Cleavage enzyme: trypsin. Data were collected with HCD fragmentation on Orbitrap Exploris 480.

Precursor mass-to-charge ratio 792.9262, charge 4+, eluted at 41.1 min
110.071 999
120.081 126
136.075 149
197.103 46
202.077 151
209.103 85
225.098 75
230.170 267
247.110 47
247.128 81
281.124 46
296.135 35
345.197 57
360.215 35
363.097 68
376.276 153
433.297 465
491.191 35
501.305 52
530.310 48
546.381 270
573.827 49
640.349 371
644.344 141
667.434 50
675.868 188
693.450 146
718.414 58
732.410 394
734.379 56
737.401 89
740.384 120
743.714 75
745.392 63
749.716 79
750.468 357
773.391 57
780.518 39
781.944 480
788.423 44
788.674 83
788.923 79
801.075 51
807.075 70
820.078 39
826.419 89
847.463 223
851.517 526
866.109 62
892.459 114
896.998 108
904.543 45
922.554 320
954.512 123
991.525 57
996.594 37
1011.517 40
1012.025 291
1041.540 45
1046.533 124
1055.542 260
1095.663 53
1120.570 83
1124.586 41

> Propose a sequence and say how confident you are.
[TMT6plex]-DLADK[TMT6plex]YDALVMVDDSHATGFIGK[TMT6plex]
Certainty: confident

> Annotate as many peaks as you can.
  376.276 y1
  433.297 y2
  546.381 y3
  693.450 y4
  750.468 y5
  851.517 y6
  922.554 y7
  530.310 y8^2
  573.827 y9^2
  345.197 b1
  644.344 b4
  501.305 b5^2
  640.349 b7^2
  675.868 b8^2
  732.410 b9^2
  781.944 b10^2
  847.463 b11^2
  896.998 b12^2
  954.512 b13^2
  1012.025 b14^2
  1055.542 b15^2
  749.716 b16^3
  773.391 b17^3
  807.075 b18^3
  904.543 y7-18
  1046.533 b15-18^2
  788.423 prec-18^4
  788.674 prec-17^4
  197.103 int(SH-28)
  209.103 int(HA)
  225.098 int(SH)
  296.135 int(SHA)
  110.071 immonium H
  120.081 immonium F
  136.075 immonium Y
  230.170 intact tag
  788.923 prec-17^4 13C